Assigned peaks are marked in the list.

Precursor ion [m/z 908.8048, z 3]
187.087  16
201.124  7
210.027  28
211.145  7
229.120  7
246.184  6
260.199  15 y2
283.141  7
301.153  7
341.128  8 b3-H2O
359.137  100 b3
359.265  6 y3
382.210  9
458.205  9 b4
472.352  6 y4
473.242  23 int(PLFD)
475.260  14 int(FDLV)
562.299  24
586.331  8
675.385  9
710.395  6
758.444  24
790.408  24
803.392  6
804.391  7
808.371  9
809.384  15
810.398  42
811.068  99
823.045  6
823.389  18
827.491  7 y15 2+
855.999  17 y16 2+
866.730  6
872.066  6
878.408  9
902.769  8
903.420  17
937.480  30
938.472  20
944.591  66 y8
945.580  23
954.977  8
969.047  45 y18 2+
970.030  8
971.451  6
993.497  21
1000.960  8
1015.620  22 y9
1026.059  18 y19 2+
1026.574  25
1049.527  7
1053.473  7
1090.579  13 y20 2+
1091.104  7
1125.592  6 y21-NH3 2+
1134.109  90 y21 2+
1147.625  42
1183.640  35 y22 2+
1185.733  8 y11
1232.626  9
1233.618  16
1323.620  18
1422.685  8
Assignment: DGWVSENPEGPKDQGLAPLFDLVLK 0.99
Mods: none; Elemental formula: C124H190N30O39; Error: +4.4 ppm; Explained intensity: 42%; Backbone bonds with an ion: 13 of 24; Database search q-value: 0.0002

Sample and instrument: Cleaved with trypsin. The instrument in this experiment was Q Exactive.